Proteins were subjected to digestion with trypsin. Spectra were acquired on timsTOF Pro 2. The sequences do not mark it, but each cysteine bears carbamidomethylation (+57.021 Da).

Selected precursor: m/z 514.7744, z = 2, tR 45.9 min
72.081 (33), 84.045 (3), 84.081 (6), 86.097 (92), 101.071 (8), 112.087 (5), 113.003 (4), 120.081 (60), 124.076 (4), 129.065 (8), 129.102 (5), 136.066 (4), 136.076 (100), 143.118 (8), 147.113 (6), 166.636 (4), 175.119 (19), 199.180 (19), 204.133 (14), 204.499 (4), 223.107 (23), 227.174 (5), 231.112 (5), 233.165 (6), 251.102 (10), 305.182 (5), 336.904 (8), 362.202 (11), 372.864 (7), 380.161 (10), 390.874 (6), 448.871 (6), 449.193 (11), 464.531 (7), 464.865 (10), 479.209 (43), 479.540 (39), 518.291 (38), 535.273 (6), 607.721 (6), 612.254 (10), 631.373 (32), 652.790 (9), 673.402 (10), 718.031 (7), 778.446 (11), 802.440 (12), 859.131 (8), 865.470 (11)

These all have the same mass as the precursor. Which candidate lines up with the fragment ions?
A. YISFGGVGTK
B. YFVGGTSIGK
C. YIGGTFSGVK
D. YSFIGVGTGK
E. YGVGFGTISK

D

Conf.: 99%
Ion assignments: 72.081: immonium V, 84.081: immonium K-NH3, 86.097: immonium L/I, 120.081: immonium F, 129.102: y1-H2O, 136.076: immonium Y, 147.113: y1, 204.133: y2, 223.107: a2, 251.102: b2, 305.182: y3, 362.202: y4, 380.161: b3-H2O, 518.291: y6, 631.373: y7, 778.446: y8, 865.470: y9